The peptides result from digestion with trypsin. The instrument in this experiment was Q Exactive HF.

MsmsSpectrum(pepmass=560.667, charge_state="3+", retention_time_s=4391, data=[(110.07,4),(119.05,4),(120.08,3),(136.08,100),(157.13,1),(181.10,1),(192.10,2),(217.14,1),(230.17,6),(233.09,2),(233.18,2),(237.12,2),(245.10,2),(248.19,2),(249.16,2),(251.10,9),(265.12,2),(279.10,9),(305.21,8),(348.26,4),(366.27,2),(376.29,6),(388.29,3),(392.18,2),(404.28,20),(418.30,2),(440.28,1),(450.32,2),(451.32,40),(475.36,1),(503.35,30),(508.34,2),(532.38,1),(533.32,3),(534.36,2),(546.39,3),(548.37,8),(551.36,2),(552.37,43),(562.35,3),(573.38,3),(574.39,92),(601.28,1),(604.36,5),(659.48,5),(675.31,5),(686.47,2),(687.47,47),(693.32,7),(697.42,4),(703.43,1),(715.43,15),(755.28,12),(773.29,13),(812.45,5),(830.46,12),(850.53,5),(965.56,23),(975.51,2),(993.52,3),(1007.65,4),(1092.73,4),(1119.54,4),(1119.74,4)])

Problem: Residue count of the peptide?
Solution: The peptide has 9 residues.

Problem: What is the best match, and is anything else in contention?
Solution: [+304.2071]-VVAIYDYTK[+304.2071]
Conf.: secure, 99%

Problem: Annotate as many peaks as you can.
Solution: Y immonium 136.08, int YT-CO 237.12, int YD-CO 251.10, int YT 265.12, int YD 279.10, cleaved tag 305.21, a1 376.29, int IYD 392.18, b1 404.28, y1 451.32, a2 475.36, b2 503.35, y2-H2O 534.36, a3 546.39, y2 552.37, b3 574.39, a4 659.48, b4 687.47, y3-H2O 697.42, y3 715.43, y4-H2O 812.45, y4 830.46, b5 850.53, b6 965.56, y5-H2O 975.51, y5 993.52

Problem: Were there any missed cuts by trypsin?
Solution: None.

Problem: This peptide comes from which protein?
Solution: Abl interactor 1 (Abi1, Q9QZM5), residues 419 to 427; it is shared, with other genes numbering 2.

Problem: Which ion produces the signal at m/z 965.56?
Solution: The signal at m/z 965.56 corresponds to b6, namely the first 6 residues (VVAIYD), charge 1+.